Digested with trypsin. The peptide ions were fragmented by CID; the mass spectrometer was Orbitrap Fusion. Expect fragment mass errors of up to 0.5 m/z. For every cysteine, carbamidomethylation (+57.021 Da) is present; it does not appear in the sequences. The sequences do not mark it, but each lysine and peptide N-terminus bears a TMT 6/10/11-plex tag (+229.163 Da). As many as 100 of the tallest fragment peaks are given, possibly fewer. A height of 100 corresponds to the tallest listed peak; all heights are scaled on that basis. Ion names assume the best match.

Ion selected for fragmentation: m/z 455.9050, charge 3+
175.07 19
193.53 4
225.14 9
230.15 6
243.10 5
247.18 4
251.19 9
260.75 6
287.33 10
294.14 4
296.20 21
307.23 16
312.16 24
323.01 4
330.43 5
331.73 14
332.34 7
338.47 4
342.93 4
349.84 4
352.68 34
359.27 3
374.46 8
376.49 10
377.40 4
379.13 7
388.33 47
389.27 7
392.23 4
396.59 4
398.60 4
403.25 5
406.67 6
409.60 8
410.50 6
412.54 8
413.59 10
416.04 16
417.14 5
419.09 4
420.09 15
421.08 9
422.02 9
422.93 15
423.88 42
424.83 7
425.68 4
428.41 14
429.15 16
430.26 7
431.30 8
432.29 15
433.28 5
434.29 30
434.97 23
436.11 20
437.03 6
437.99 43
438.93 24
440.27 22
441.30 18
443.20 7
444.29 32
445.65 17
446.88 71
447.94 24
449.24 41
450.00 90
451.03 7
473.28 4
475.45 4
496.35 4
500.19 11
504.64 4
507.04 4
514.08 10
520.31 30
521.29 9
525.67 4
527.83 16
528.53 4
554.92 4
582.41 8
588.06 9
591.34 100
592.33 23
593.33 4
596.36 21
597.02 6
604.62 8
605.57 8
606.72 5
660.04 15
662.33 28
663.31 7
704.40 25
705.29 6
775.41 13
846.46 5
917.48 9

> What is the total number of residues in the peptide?
Length: 11 residues.

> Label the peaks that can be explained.
m/z 175.07: y1
m/z 312.16: y2
m/z 449.24: y3
m/z 225.14: y3^2
m/z 520.31: y4
m/z 662.33: y6
m/z 331.73: y6^2
m/z 431.30: b3
m/z 704.40: b5
m/z 352.68: b5^2
m/z 846.46: b7
m/z 423.88: b7^2
m/z 917.48: b8
m/z 527.83: b9^2
m/z 596.36: b10^2
m/z 294.14: y2-H2O
m/z 403.25: a3
m/z 296.20: y5^2 or b4^2
m/z 388.33: b6^2 or y7^2
m/z 591.34: y5 or b4
m/z 775.41: y7 or b6
m/z 450.00: parent-H2O^3
m/z 521.29: y4+i
m/z 663.31: y6+i
m/z 705.29: b5+i

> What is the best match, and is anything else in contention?
GGSCLAAAHHR
P(correct): 99%

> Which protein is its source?
Dehydrodolichyl diphosphate synthase complex subunit NUS1 (NUS1, Q96E22), residues 74 to 84.

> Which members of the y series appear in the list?
y1, y2, y3, y4 and y6.

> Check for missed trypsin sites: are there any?
None.

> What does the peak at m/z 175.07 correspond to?
The ion observed at m/z 175.07 is y1. It represents the last residue (R), charge 1+.